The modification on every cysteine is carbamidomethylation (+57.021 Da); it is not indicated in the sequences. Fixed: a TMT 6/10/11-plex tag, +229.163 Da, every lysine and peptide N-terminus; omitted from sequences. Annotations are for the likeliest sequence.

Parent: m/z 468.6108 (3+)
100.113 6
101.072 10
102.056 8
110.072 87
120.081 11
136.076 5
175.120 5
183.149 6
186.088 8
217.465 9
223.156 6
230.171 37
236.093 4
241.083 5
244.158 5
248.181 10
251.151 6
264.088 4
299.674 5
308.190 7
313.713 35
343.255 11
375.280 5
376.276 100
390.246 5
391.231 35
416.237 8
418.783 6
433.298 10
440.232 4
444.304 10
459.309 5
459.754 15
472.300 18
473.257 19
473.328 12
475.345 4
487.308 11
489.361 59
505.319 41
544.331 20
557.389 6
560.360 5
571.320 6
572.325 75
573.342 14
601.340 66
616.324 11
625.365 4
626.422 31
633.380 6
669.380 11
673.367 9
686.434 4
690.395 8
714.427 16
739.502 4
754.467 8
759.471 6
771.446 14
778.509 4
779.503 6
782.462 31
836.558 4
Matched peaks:
m/z 101.072: Q immonium
m/z 102.056: E immonium
m/z 230.171: whole tag
m/z 244.158: y2-H2O++
m/z 308.190: y3-H2O++
m/z 343.255: b1
m/z 376.276: y1
m/z 444.304: a2
m/z 472.300: b2
m/z 487.308: y2-H2O
m/z 505.319: y2
m/z 573.342: a3
m/z 601.340: b3
m/z 633.380: y3
m/z 673.367: y4-NH3
m/z 686.434: a4
m/z 690.395: y4
m/z 714.427: b4
m/z 771.446: b5
Peptide call: LEELGQEK
Reliability: secure
Other possibilities: none
Mods: only the fixed ones | Elemental formula: C56[13C]8H108N12[15N]2O20 | Theoretical neutral mass: 1402.8073 Da | Bonds covered: 7 of 7 | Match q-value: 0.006 | Neutral mass: 1402.811 Da | Order taken from the database: none

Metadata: The sample analysed here came from Rattus norvegicus. Recorded for this sample: material: adenohypophysis; multiplexed conditions: negative control and GnRH (gonadorelin) treated. Digestion enzyme: trypsin. Spectra were recorded on Q Exactive HF using HCD fragmentation.